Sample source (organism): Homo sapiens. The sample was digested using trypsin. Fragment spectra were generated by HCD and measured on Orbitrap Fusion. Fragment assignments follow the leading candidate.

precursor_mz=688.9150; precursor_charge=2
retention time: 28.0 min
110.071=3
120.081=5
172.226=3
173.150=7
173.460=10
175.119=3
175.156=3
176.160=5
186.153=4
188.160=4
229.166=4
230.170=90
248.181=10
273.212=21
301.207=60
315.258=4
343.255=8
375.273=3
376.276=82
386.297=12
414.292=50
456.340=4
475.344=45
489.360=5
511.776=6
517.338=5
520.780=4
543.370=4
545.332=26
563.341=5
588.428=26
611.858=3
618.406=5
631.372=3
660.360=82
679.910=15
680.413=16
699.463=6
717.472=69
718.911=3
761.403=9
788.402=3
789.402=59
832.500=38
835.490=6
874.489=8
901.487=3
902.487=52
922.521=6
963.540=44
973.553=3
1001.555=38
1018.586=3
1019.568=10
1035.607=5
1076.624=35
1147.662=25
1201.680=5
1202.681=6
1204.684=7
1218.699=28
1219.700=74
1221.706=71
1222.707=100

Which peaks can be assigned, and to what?
376.276	y(1) +K[+229.1629]
475.344	y(2) +V
588.428	y(3) +I
717.472	y(4) +E
832.500	y(5) +D
963.540	y(6) +M
1076.624	y(7) +L
301.207	b(1) +[+229.1629]-A
414.292	b(2) +L
545.332	b(3) +M
660.360	b(4) +D
789.402	b(5) +E
902.487	b(6) +I
1001.555	b(7) +V
699.463	y(4)-H2O
273.212	a(1)
386.297	a(2)
517.338	a(3)
761.403	a(5)
874.489	a(6)
679.910	precursor-H2O 2+
230.170	intact tag
680.413	precursor-H2O 2+ isotope

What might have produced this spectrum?
[+229.1629]-ALMDEIVK[+229.1629]
Match confidence: 99%
Apparently also in the isolation window: [+229.1629]-ILSPFSQK[+229.1629], 2+, precursor 689.43. Ions: b(2) 456.340, b(3) 543.370, y(5) 835.490, y(6) 922.521, y(7) 1035.607